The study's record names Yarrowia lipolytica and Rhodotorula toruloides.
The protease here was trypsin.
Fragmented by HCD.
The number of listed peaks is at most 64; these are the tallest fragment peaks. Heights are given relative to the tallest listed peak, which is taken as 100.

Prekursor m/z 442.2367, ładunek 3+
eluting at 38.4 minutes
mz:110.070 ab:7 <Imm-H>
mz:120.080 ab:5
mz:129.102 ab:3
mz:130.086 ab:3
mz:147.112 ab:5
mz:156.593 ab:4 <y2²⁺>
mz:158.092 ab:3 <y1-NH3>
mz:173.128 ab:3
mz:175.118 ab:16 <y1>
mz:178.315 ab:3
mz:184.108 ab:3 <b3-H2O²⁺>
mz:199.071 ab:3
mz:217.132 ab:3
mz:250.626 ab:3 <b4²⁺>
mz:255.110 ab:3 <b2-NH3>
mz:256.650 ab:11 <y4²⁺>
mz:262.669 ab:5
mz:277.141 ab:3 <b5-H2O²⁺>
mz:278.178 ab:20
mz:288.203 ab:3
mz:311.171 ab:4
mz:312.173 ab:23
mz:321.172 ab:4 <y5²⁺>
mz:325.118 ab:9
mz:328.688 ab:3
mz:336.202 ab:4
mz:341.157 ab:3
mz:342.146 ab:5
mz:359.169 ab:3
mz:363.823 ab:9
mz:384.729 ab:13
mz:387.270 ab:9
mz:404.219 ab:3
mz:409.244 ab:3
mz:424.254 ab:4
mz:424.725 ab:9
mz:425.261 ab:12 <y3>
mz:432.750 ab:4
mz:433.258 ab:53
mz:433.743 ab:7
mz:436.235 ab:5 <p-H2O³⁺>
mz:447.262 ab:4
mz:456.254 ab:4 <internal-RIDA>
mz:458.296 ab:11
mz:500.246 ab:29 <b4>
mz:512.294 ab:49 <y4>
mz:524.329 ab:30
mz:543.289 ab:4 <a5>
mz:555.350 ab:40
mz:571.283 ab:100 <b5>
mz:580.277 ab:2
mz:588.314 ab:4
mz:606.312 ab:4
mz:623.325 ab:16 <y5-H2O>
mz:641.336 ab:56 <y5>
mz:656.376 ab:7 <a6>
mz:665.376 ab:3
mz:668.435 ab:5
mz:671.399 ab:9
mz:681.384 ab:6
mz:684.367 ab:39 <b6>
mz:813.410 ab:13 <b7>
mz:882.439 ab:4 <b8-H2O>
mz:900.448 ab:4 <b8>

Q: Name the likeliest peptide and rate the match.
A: DRIDAIESLHR
Reliability: secure
Also possible: none close